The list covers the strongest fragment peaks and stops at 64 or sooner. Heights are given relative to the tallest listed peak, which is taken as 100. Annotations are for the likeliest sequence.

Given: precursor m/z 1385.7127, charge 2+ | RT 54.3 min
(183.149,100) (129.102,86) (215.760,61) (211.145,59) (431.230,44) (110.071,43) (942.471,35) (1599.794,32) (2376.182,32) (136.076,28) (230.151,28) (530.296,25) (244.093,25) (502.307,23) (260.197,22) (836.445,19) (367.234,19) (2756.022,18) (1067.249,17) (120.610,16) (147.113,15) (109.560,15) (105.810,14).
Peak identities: {"110.071": "imm(H)", "129.102": "y1-H2O", "136.076": "imm(Y)", "147.113": "y1", "230.151": "b2", "260.197": "y2", "431.230": "int. PIYG", "502.307": "int. KPIY", "530.296": "int. PIYGV", "836.445": "y7", "942.471": "y16^2+", "1599.794": "y14"}
Match: TKPIYGVQFHPEVAHTEYGNEILK, fairly confident
Molecular formula: C128H192N32O37 | Monoisotopic mass: 2769.4126 Da | Mass error: -0.6 ppm | Matched intensity: 52% | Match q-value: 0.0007 | Protein: GMP synthase [glutamine-hydrolyzing] subunit A (guaAA, Q58970) | Neutral mass: 2769.411 Da

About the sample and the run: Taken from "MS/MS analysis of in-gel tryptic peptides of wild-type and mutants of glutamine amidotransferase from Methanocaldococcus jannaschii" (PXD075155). The specimen is from Methanocaldococcus jannaschii. Sample details: material: purified recombinant glutamine amidotransferase, in-gel tryptic peptides; genotype: D110N substitution. Protease for the digest: trypsin. The instrument used was Q Exactive HF.